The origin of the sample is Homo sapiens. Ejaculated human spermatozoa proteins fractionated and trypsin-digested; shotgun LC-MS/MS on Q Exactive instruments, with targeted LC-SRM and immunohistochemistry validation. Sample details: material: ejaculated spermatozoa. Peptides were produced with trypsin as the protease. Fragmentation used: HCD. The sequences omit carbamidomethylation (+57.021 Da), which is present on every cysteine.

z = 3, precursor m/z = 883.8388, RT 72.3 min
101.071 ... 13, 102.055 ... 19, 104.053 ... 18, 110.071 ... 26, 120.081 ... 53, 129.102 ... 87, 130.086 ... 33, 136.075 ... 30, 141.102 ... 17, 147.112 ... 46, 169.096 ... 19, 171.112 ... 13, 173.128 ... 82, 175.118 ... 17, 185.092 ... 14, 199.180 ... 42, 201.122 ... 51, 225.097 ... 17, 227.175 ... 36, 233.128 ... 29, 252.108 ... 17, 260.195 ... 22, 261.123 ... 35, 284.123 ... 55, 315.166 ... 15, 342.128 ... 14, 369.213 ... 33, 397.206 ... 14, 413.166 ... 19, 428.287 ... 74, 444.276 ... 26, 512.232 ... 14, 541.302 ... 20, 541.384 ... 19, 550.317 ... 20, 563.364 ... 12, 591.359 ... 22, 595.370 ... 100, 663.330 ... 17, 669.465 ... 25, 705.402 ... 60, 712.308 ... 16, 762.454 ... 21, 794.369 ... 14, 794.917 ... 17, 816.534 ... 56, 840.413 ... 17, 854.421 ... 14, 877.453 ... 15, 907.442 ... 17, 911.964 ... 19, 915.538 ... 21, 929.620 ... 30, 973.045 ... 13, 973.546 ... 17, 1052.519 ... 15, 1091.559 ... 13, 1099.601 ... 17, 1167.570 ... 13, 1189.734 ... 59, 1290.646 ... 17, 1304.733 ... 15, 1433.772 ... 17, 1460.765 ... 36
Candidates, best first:
* LILNHNPLTTVEDPYLFKLPALK, 99%
PTMs: none | Molecular formula: C126H201N29O33 | Theoretical neutral mass: 2648.4942 Da | Intensity explained: 69% | Bonds covered: 11 of 22 | Order not shown by the fragments: L3-H5, P7-L8, T9-D13, P14-Y15, K18-L19, P20-A21
Marked peaks:
mz,ion
102.06,immonium E
110.07,immonium H
120.08,immonium F
129.10,y1-H2O
130.09,y1-NH3
136.08,immonium Y
141.10,int. PA-CO
147.11,y1
169.10,int. PA
173.13,int. TV-CO
199.18,a2
201.12,int. TV
227.18,b2
233.13,int. PY-CO
252.11,int. NH
260.20,y2
261.12,int. PY
342.13,int. EDP
428.29,y4
550.32,b10-H2O²⁺
563.36,a5
591.36,b5
595.37,y10²⁺
669.47,y6
705.40,b6
762.45,int. PYLFKL
816.53,y7
915.54,b8
929.62,y8
973.05,y17²⁺
973.55,y17²⁺ 13C
1189.73,y10
1460.77,b13